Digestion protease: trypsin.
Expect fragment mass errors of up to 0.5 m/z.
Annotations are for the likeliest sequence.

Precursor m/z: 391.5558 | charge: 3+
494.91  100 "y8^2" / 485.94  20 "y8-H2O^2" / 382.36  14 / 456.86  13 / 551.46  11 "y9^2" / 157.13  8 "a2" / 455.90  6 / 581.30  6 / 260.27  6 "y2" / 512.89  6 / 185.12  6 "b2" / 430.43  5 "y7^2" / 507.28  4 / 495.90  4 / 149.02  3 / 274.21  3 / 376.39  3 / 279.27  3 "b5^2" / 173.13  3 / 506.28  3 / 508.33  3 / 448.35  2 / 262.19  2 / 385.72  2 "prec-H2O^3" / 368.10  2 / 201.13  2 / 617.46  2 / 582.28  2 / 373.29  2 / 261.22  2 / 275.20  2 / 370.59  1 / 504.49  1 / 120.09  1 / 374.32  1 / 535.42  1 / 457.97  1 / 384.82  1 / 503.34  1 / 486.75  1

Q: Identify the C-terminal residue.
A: Lysine (K)

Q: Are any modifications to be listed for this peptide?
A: Negative.

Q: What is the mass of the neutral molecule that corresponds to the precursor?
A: A neutral mass of 1171.646 Da follows from (m/z − 1.00728) × 3.

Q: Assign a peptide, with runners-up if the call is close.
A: ALENELDKLK
Reliability: 99%

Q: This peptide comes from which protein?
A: Coiled-coil domain-containing protein 90B, mitochondrial (A0A8W8KDH4), residues 201 to 210; the same sequence is also encoded elsewhere (other genes: 3).

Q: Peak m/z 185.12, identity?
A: Peak at m/z 185.12, assigned b2: the first 2 residues (AL), charge 1+.

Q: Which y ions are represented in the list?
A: y2, y7, y8 and y9.

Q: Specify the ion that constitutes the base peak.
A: The ion at m/z 494.91 is y8^2, corresponding to the last 8 residues (ENELDKLK), charge 2+.